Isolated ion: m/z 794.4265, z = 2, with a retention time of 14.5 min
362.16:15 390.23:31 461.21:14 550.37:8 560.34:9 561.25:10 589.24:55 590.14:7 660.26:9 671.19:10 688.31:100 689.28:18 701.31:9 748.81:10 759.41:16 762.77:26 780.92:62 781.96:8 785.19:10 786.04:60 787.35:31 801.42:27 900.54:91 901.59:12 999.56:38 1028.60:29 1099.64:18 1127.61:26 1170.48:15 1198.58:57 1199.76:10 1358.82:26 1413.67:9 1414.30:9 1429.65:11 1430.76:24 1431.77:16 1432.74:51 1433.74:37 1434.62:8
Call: [TMT6plex]-C[Carbamidomethyl]AQVVLQAANER
Confidence in the match: 0.99
Alternatives: none close
Modified residues: a TMT 6/10/11-plex tag on the N-terminus and carbamidomethylation on C1; Formula: C63[13C]4H115N20[15N]O21S; Monoisotopic mass: 1586.8402 Da; Matched intensity: 60%; From protein: Fascin (FSCN1, Q16658); Position in protein: 260-271; Precursor neutral mass: 1586.838 Da; Peptide ends: one end was not made by the enzyme; Stretches of unproven order: A9-E11
Ions assigned:
362.16  a1
390.23  b1
461.21  b2
560.34  y5
561.25  a3
589.24  b3
590.14  b3 iso1
671.19  b4-NH3 or y6-NH3
688.31  y6
689.28  y6 iso1
759.41  a5
787.35  b5
801.42  y7
900.54  y8 or b6
999.56  y9
1028.60  b7
1099.64  b8
1127.61  y10
1198.58  y11
1199.76  y11 iso1
1413.67  b11

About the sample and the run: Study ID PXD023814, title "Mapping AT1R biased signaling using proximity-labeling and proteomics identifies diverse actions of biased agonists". Organism: Homo sapiens. Peptides were generated by digestion with trypsin. Acquired with CID fragmentation. Fragment tolerance: 0.5 m/z.